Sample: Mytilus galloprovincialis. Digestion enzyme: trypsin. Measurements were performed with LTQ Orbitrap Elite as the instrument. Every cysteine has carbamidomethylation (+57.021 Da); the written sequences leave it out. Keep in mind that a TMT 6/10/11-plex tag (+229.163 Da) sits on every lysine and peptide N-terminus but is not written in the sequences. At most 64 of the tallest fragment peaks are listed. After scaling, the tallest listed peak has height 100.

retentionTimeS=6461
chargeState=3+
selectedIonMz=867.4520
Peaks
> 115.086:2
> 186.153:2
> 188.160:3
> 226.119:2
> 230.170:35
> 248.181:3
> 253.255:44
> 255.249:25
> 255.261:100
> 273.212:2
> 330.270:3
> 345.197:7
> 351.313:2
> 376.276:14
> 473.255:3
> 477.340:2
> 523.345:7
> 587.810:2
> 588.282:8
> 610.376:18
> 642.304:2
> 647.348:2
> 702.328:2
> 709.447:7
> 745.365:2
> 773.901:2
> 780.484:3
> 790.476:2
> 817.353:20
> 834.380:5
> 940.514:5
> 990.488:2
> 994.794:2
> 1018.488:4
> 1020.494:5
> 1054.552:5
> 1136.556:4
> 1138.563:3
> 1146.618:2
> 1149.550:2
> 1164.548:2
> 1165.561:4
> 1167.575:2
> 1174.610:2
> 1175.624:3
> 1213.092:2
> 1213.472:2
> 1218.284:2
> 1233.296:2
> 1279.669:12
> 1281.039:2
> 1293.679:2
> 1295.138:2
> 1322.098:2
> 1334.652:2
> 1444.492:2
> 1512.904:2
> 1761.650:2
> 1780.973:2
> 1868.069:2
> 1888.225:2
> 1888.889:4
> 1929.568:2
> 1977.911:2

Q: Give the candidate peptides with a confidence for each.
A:
1) DQDNDKFPQNCAVSFK | 99%

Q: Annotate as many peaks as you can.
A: [(230.170, "whole tag"), (345.197, "b1"), (376.276, "y1"), (473.255, "b2"), (523.345, "y2"), (587.810, "b6++"), (588.282, "b3"), (610.376, "y3"), (702.328, "b4"), (709.447, "y4"), (773.901, "b9++"), (780.484, "y5"), (817.353, "b5"), (940.514, "y6"), (1054.552, "y7"), (1146.618, "a6"), (1174.610, "b6"), (1175.624, "b6 isotope"), (1279.669, "y9")]

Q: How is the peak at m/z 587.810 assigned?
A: m/z 587.810, ion b6++, the first 6 residues (DQDNDK), charge 2+.